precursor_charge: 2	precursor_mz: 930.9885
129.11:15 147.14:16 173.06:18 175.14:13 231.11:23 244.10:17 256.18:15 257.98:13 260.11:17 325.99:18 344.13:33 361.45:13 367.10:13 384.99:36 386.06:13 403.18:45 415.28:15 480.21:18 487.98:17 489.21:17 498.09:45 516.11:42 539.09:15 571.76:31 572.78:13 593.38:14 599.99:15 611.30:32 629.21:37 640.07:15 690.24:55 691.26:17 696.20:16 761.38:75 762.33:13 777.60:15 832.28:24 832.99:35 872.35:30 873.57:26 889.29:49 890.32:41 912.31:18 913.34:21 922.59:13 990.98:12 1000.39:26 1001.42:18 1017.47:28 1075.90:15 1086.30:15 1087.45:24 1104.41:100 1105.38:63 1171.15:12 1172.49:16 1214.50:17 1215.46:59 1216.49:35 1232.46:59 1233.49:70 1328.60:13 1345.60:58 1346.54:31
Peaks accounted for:
  260.11 y2 +LK
  489.21 y4 +QT
  690.24 y7 +GGS
  761.38 y8 +A
  889.29 y9 +Q
  1017.47 y10 +Q
  1104.41 y11 +S
  1232.46 y12 +Q
  1345.60 y13 +L
  173.06 b2 +TA
  403.18 b4 +TE
  516.11 b5 +L
  629.21 b6 +L
  344.13 y3-17
  872.35 y9-17
  1000.39 y10-17
  1087.45 y11-17
  1214.50 y12-18
  1328.60 y13-17
  384.99 b4-18
  498.09 b5-18
  611.30 b6-18
  386.06 b4-18 13C
  691.26 y7 13C
  762.33 y8 13C
  1001.42 y10-17 13C
  1105.38 y11 13C
  1346.54 y13 13C
Possible sequences:
1. TATELLQSQQAGGSQTLK 0.99
Elemental formula: C77H133N23O30
Precursor error: +1.9 ppm
Intensity explained: 57%
Bonds covered: 11 of 17
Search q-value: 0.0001
Observed mass: 1859.962 Da
Stretches of unproven order: T1-A2, T3-E4, G12-S14, Q15-T16, L17-K18

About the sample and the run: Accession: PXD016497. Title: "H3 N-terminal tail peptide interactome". Source organism: Xenopus laevis. Conditions of this sample: material: egg extract; extract: biotinylated H3.3 N-terminal tail peptide pull-down, streptavidin beads. Enzyme used for proteolysis: trypsin. Data were collected with HCD fragmentation on Orbitrap Fusion. Fragment masses are of low resolution, good to about 0.5 m/z.